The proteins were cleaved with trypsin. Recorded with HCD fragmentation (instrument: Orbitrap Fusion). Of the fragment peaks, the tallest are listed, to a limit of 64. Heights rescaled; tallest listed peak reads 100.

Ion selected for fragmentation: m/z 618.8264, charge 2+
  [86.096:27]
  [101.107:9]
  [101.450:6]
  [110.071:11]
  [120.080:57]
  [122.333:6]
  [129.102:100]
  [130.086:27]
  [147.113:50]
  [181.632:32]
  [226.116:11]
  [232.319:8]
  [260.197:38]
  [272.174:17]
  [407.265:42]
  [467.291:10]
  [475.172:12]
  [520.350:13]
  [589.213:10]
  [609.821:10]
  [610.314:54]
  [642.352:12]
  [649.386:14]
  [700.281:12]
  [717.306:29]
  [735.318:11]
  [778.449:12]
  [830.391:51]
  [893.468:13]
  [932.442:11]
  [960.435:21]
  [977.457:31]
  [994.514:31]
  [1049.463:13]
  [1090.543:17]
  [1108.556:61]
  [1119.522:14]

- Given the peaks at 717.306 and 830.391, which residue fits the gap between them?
  gap=113.085; residue=leucine or isoleucine (L/I); residue mass=113.084

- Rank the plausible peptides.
  - KNTDEEIFIK: confident, 99%

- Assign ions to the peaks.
  * 86.096 = imm. L/I
* 101.107 = a1
* 120.080 = imm. F
* 129.102 = y1-H2O
* 130.086 = y1-NH3
* 147.113 = y1
* 226.116 = b2-NH3
* 260.197 = y2
* 407.265 = y3
* 520.350 = y4
* 609.821 = precursor-H2O++
* 610.314 = precursor-NH3++
* 649.386 = y5
* 700.281 = b6-NH3
* 717.306 = b6
* 830.391 = b7
* 893.468 = y7
* 960.435 = b8-NH3
* 977.457 = b8
* 994.514 = y8
* 1090.543 = b9
* 1108.556 = y9

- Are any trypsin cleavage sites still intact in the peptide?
  Yes; the enzyme missed 1, after K1.

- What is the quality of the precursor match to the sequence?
  The computed m/z is 618.8272; the error is therefore -1.2 ppm.

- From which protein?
  RGG repeats nuclear RNA binding protein C (RGGC, Q9LVT8), residues 272 to 281.